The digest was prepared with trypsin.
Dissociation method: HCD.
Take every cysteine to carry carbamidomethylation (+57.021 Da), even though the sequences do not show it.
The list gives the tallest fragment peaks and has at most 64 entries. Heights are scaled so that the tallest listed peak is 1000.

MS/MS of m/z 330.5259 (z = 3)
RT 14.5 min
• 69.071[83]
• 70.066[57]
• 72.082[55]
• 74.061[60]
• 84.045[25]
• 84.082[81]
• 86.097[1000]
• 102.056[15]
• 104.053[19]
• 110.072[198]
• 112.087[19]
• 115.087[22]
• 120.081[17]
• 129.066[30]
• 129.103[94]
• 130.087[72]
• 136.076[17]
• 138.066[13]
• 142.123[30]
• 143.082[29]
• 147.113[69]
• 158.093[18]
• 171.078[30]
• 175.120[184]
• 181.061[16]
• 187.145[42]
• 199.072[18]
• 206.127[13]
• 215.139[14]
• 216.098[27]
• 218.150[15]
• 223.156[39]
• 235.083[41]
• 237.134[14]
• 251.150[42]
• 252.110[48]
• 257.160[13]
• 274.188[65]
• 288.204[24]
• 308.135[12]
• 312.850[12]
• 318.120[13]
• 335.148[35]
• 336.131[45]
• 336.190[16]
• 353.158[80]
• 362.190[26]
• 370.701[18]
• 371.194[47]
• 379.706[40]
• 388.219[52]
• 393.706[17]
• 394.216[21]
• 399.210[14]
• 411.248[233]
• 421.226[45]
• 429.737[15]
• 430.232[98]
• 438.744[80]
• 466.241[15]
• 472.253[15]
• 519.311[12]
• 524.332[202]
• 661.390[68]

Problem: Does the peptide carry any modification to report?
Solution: Nope.

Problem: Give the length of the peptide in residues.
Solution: 8 residues.

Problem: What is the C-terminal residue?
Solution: Arginine [R].

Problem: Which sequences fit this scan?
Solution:
1) ITNHIHVR (prob. 0.99)

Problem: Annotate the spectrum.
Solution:
175.120 y1
274.188 y2
411.248 y3
206.127 y3(2+)
524.332 y4
661.390 y5
388.219 y6(2+)
438.744 y7(2+)
215.139 b2
466.241 b4
158.093 y1-NH3
257.160 y2-NH3
394.216 y3-NH3
379.706 y6-NH3(2+)
429.737 y7-H2O(2+)
430.232 y7-NH3(2+)
187.145 a2
216.098 internal TN
223.156 internal HI-CO
237.134 internal HV
251.150 internal HI
252.110 internal NH
335.148 internal TNH-H2O
353.158 internal TNH
72.082 V immonium
74.061 T immonium
86.097 L/I immonium
110.072 H immonium
112.087 R-NH3 immonium

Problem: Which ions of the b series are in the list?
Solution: b2 and b4.

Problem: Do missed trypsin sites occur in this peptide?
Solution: None.